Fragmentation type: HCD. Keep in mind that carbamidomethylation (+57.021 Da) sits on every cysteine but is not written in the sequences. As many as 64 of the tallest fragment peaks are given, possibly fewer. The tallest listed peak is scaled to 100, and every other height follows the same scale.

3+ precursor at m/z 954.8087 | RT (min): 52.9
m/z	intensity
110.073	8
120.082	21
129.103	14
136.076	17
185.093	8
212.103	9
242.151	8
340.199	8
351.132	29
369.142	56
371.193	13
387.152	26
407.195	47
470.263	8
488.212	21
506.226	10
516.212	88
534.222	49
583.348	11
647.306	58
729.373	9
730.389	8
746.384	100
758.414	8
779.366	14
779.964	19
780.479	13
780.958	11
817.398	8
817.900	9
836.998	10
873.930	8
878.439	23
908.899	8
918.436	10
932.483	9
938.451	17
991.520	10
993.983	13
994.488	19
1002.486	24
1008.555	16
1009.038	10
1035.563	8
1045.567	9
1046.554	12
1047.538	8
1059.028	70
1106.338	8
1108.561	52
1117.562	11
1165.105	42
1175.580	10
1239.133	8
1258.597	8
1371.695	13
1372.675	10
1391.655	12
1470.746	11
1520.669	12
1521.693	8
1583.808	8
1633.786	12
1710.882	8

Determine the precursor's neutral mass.
(m/z − 1.00728) × 3 = 2861.404 Da.

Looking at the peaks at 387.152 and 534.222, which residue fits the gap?
The gap equals 147.070 and corresponds to phenylalanine (F), which has a residue mass of 147.068.

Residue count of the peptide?
26 residues.

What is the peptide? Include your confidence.
(pyro)-QSTSFLVLQEILESEEKGDPNKPSGF
Assignment confidence: very strong, 99%

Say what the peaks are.
120.08 -> immonium F, 185.09 -> internal PS, 212.10 -> internal PN, 242.15 -> internal LQ, 340.20 -> internal PNK, 369.14 -> b4-H2O+, 371.19 -> internal LQE, 387.15 -> b4+, 407.20 -> y4+, 470.26 -> internal VLQE, 506.23 -> a5+, 516.21 -> b5-H2O+, 534.22 -> b5+, 647.31 -> b6+, 746.38 -> b7+, 817.40 -> y15++, 817.90 -> y15++ 13C, 873.93 -> y16++, 918.44 -> y9+, 938.45 -> y17++, 993.98 -> y18-NH3++, 994.49 -> y18-NH3++ 13C, 1002.49 -> y18++, 1059.03 -> b19++, 1108.56 -> y20++, 1165.11 -> y21++, 1175.58 -> y11+, 1391.66 -> y13+, 1520.67 -> y14+, 1633.79 -> y15+

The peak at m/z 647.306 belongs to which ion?
m/z 647.306 = b6+; the first 6 residues (QSTSFL), charge 1+.

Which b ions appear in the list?
b4, b5, b6, b7 and b19.